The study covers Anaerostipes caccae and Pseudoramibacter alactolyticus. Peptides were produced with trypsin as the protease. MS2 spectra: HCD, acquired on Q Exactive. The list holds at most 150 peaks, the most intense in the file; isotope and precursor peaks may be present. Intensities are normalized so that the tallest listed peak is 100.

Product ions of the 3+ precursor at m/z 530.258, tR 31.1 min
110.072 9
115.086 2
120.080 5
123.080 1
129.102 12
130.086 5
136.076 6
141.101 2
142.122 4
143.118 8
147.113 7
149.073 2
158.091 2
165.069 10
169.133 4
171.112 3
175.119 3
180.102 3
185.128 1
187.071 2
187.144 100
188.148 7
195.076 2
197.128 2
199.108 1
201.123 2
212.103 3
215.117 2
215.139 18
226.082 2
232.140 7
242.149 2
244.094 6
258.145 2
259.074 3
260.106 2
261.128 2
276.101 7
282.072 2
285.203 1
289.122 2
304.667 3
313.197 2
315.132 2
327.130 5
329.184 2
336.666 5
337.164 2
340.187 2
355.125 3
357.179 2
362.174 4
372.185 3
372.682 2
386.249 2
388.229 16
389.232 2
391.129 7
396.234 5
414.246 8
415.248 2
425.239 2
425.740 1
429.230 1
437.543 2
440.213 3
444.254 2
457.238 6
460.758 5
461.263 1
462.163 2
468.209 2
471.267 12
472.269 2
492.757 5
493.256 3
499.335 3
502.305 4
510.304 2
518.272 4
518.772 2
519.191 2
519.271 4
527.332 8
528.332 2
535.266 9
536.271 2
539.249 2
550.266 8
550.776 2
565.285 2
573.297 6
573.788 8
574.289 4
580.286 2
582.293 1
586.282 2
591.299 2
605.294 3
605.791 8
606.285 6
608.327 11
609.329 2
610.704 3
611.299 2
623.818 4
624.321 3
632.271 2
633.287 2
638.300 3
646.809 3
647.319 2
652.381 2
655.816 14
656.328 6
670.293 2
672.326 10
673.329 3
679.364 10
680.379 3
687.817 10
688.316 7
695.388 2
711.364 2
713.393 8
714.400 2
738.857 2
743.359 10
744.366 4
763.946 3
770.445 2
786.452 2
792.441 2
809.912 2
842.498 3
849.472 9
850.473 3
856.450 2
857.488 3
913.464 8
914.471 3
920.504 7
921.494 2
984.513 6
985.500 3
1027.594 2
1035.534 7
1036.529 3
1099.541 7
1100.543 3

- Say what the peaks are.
  110.072 immonium H, 143.118 internal-GL-CO, 158.091 y1-NH3, 171.112 internal-GL, 175.119 y1, 185.128 internal-LA, 187.071 internal-DA, 187.144 a2, 188.148 a2 13C, 197.128 b2-H2O, 215.117 y2-NH3, 215.139 b2, 232.140 y2, 242.149 internal-AGL, 244.094 internal-QD, 261.128 internal-IM(+15.99), 276.101 internal-M(+15.99)Q, 304.667 y6-CH4SO 2+, 313.197 y3-H2O, 315.132 internal-QDA, 336.666 y6 2+, 337.164 y6 2+ 13C, 340.187 y7-CH4SO 2+, 357.179 internal-DAGL, 362.174 b3, 372.185 y7 2+, 388.229 y4, 389.232 y4 13C, 391.129 internal-M(+15.99)QD, 425.239 y9-CH4SO 2+, 425.740 y9-CH4SO 2+ 13C, 457.238 y9 2+, 460.758 y10-CH4SO 2+, 461.263 y10-CH4SO 2+ 13C, 462.163 internal-M(+15.99)QDA, 471.267 y5-CH4SO, 472.269 y5-CH4SO 13C, 492.757 y10 2+, 493.256 y10 2+ 13C, 518.272 y11-CH4SO 2+, 518.772 y11-CH4SO 2+ 13C, 535.266 y5, 536.271 y5 13C, 550.266 y11 2+, 605.294 y12-H2O 2+, 605.791 y12-NH3 2+, 608.327 y6-CH4SO, 609.329 y6-CH4SO 13C, 655.816 y13-CH4SO 2+, 672.326 y6, 673.329 y6 13C, 679.364 y7-CH4SO, 687.817 y13 2+, 688.316 y13 2+ 13C, 743.359 y7, 744.366 y7 13C, 849.472 y9-CH4SO, 850.473 y9-CH4SO 13C, 856.450 y8, 913.464 y9, 914.471 y9 13C, 920.504 y10-CH4SO, 984.513 y10, 1035.534 y11-CH4SO, 1036.529 y11-CH4SO 13C, 1099.541 y11, 1100.543 y11 13C

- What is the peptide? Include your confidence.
  TIM(+15.99)QDAGLAHM(+15.99)GVGR
ID confidence: 99%

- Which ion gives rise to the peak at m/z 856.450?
  Assignment for m/z 856.450: y8, i.e. the last 8 residues (LAHMGVGR), charge 1+.

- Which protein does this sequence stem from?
  Cell division protein FtsZ (ftsZ, E6MGC4, Pseudoramibacter alactolyticus), residues 216 to 230.

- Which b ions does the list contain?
  b2 and b3.

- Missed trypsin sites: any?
  Count: 0.